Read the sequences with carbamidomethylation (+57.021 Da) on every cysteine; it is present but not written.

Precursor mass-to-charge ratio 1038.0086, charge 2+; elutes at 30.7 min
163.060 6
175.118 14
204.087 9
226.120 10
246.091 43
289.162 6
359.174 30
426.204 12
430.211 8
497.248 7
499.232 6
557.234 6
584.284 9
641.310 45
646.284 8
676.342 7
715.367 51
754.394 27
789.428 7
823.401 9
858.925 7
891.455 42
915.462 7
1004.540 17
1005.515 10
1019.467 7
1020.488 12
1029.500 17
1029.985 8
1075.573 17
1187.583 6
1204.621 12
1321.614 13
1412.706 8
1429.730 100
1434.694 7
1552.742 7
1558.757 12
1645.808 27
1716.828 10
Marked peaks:
1429.73 y(13)
715.37 y(13) 2+
641.31 y(6)
246.09 b(2)
891.46 y(8)
359.17 b(3)
1645.81 y(15)
754.39 y(7)
1029.50 parent-NH3 2+
1004.54 y(9)
1075.57 y(10)
175.12 y(1)
1321.61 b(12)
1558.76 y(14)
1204.62 y(11)
1716.83 y(16)
226.12 int. PQ
823.40 y(15) 2+
584.28 y(5)
1412.71 y(13)-NH3
646.28 b(6)
430.21 b(4)
915.46 y(17) 2+
1434.69 b(13)
497.25 y(4)
858.93 y(16) 2+
676.34 int. PQEALH
499.23 b(5)-H2O
289.16 y(2)
1187.58 y(11)-NH3
Rank 1: MNLASEPQEALHIGSAHNR
Conf.: 0.99
PTMs: none | Elemental formula: C86H139N29O29S | Calculated mass: 2074.0014 Da | Share of listed intensity explained: 87% | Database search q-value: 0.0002 | Residues the ladder does not order: M1-N2, P7-Q8, A16-H17

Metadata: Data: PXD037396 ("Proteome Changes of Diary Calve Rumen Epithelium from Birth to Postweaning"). This sample is of Bos taurus origin. Experimental condition: strain: Holstein; material: rumen epithelium. Proteins were subjected to digestion with trypsin. Instrument used: Q Exactive HF. Fragmentation used: HCD.